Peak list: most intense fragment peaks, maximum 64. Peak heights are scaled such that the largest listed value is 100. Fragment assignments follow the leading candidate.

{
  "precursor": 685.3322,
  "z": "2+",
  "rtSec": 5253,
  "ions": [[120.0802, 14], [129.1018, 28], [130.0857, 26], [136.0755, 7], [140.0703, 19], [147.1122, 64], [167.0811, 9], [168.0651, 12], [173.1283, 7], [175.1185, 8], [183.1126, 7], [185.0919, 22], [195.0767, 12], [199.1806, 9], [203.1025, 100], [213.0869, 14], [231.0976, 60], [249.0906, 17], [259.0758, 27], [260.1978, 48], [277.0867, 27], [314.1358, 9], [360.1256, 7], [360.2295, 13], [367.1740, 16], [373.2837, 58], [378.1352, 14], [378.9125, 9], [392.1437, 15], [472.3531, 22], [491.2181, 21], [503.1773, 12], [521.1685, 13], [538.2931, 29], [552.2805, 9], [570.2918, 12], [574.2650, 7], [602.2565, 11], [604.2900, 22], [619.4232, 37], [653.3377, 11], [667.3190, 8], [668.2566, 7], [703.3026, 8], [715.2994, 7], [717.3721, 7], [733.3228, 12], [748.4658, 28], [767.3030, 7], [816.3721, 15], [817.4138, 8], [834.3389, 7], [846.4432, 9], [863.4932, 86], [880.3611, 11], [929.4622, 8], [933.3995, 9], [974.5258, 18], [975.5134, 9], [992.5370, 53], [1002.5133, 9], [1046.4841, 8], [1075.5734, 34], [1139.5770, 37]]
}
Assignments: 147.1122 (y1 +K), 260.1978 (y2 +I), 373.2837 (y3 +L), 472.3531 (y4 +V), 619.4232 (y5 +F), 748.4658 (y6 +E), 863.4932 (y7 +N(+0.98)), 992.5370 (y8 +E), 1139.5770 (y9 +M(+15.99)), 570.2918 (y9++), 231.0976 (b2 +TE), 378.1352 (b3 +M(+15.99)), 129.1018 (y1-H2O), 130.0857 (y1-NH3), 974.5258 (y8-H2O), 975.5134 (y8-NH3), 1075.5734 (y9-CH4SO), 538.2931 (y9-CH4SO++), 213.0869 (b2-H2O), 314.1358 (b3-CH4SO), 360.1256 (b3-H2O), 203.1025 (a2), 653.3377 (prec-CH4SO++), 249.0906 (internal EM(+15.99)-CO), 259.0758 (internal EM(+15.99)-H2O), 277.0867 (internal EM(+15.99)), 360.2295 (internal FVL), 491.2181 (internal N(+0.98)EFV), 120.0802 (immonium F)
Likeliest peptide: TEM(+15.99)EN(+0.98)EFVLIK
ID confidence: high
Modifications: oxidation on M3 and deamidation on N5; Intensity explained: 72%; Organism: Homo sapiens

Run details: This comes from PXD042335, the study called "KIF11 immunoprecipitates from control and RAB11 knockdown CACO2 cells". Species sampled: Homo sapiens. Experimental condition: strain: Caco2; material: cell lysate immunoprecipitate. The peptides come from proteins digested with trypsin. Recorded with HCD fragmentation (instrument: Q Exactive HF).